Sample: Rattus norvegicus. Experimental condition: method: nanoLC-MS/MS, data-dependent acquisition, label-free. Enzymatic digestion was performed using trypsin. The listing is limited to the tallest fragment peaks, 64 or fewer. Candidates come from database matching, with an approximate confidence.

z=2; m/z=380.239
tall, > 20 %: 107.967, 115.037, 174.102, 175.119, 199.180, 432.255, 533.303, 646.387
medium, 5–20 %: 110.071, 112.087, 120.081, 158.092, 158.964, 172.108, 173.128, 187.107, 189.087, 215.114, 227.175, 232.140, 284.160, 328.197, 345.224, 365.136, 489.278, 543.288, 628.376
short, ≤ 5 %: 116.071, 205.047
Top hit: ILTSLGR, probability 0.99
Modified residues: none
Theoretical neutral mass: 758.4650 Da
Matched intensity: 60%
Bond coverage: 6 of 6
Observed mass: 758.463 Da
Residues the ladder does not order: none
Assigned peaks:
Imm-R-NH3: 112.087
y1-NH3: 158.092
y1: 175.119
TS internal: 189.087
a2: 199.180
y2-NH3: 215.114
b2: 227.175
y2: 232.140
y3-NH3: 328.197
y3: 345.224
y4: 432.255
y5: 533.303
y6-H2O: 628.376
y6: 646.387